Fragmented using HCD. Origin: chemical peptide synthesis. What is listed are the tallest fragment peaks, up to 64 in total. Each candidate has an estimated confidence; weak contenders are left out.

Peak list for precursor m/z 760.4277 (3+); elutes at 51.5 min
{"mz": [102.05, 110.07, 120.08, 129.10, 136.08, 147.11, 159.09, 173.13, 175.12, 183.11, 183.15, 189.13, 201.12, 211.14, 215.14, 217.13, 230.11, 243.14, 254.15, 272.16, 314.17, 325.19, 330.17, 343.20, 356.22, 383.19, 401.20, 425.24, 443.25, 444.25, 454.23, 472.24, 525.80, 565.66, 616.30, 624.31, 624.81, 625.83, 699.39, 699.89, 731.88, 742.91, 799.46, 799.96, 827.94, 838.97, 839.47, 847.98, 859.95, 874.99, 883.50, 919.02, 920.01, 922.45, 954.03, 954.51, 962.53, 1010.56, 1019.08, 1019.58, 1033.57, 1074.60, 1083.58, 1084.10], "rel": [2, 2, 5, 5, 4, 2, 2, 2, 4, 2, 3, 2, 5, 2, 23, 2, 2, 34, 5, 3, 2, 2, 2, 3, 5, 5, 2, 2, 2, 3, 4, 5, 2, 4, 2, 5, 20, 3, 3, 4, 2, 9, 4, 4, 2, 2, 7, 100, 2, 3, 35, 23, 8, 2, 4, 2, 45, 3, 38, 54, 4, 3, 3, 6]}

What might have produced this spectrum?
1. LELSAAPLSFSLPVHRLLC(cam)R (99%)

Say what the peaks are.
y1 (175.12), y8^2 (525.80), y11^2 (699.39), y12^2 (742.91), y13^2 (799.46), y14^2 (847.98), y15^2 (883.50), y16^2 (919.02), y17^2 (962.53), y18^2 (1019.08), b2 (243.14), b3 (356.22), b4 (443.25), y8-NH3 (1033.57), y14-H2O^2 (838.97), y14-NH3^2 (839.47), y15-NH3^2 (874.99), y17-NH3^2 (954.03), y18-NH3^2 (1010.56), y19-H2O^2 (1074.60), b4-H2O (425.24), a2 (215.14), internal LS-CO (173.13), internal LS-H2O (183.11), internal PL-CO (183.15), internal LS (201.12), internal PL (211.14), internal SAA (230.11), internal LSA-H2O (254.15), internal LSA (272.16), internal ELS (330.17), internal LSAA (343.20), internal ELSA (401.20), E immonium (102.05), H immonium (110.07), F immonium (120.08), y11^2 13C (699.89), y13^2 13C (799.96), y18^2 13C (1019.58)

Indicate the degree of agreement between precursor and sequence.
With a calculated m/z of 760.4279, the error comes to -0.3 ppm.